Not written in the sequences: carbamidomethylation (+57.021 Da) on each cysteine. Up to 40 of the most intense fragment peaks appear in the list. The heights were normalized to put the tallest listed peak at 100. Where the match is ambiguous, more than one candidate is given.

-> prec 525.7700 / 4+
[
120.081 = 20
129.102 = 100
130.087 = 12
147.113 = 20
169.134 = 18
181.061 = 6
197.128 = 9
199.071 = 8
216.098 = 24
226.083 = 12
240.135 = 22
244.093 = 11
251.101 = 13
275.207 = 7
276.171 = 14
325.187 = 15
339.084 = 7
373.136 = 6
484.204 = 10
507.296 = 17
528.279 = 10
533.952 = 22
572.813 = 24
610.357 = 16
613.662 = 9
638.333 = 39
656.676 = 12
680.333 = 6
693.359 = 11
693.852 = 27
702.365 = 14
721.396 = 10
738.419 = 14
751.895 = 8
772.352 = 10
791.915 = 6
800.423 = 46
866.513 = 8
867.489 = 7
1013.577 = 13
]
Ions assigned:
147.113 y(1)
275.207 y(2)
610.357 y(5)
738.419 y(6)
866.513 y(7)
1013.577 y(8)
507.296 y(8)²⁺
572.813 y(9)²⁺
638.333 y(10)²⁺
702.365 y(11)²⁺
751.895 y(12)²⁺
800.423 y(13)²⁺
533.952 y(13)³⁺
244.093 b(2)
373.136 b(3)
129.102 y(1)-H2O
130.087 y(1)-NH3
693.359 y(11)-H2O²⁺
693.852 y(11)-NH3²⁺
791.915 y(13)-NH3²⁺
226.083 b(2)-H2O
484.204 b(4)-NH3
216.098 a(2)
169.134 int(PV-CO)
197.128 int(PV)
276.171 int(FK)
325.187 int(PVQ)
120.081 imm(F)
Leading candidate: NEEKPVQMMFKQSTFKK (99%)
Modified residues: none
Formula: C93H150N24O27S2
Monoisotopic mass: 2099.0544 Da
Error: -1.7 ppm
Organism: Homo sapiens
Neutral mass: 2099.051 Da

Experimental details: Sampled organism(s): Homo sapiens. Enzymatic digestion was performed using trypsin. The method of fragmentation was HCD.